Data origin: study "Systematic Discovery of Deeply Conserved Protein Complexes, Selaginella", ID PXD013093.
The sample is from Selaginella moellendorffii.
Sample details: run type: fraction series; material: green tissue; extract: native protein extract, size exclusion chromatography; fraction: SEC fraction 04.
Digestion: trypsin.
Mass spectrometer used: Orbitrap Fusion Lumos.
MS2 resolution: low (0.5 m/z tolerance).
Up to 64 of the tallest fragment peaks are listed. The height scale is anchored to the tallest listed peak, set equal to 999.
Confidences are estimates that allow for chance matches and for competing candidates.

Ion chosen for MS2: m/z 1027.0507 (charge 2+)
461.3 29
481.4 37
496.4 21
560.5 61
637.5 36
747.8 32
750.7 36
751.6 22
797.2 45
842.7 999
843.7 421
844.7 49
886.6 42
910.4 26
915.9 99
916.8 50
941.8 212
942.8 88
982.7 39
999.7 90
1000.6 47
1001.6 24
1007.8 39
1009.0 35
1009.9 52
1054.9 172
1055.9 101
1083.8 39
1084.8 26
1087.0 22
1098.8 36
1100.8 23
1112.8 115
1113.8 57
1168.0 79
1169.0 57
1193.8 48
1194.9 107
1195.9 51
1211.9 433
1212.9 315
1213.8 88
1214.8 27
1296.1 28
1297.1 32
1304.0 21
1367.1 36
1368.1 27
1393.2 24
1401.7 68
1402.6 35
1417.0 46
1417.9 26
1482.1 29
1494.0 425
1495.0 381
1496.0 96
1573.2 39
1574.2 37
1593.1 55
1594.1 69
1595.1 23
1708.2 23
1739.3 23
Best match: WQEQDAQILVPGDIISIK
Probability correct: 0.99
Alternative assignments: none
Modifications: none; Formula: C93H149N23O29; Monoisotopic mass: 2052.0892 Da; Precursor mass error: -1.1 ppm; Matched intensity: 63%; Cleavages seen: 9 of 17; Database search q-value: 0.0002; Residues whose order the peaks leave open: W1-Q2, E3-Q4, P11-I14, I15-K18
Peak assignments: y8 (842.7), y8 iso1 (843.7), b7 (886.6), y9 (941.8), y9 iso1 (942.8), b8-NH3 (982.7), b8 (999.7), b8 iso1 (1000.6), y10 (1054.9), y10 iso1 (1055.9), b9 (1112.8), b9 iso1 (1113.8), y11 (1168.0), y11 iso1 (1169.0), b10-H2O (1193.8), b10-NH3 (1194.9), b10-NH3 iso1 (1195.9), b10 (1211.9), b10 iso1 (1212.9), y12 (1296.1), y13 (1367.1), y13 iso1 (1368.1), y14 (1482.1), y15-NH3 (1593.1), b14 (1594.1), b14 iso1 (1595.1), y16 (1739.3)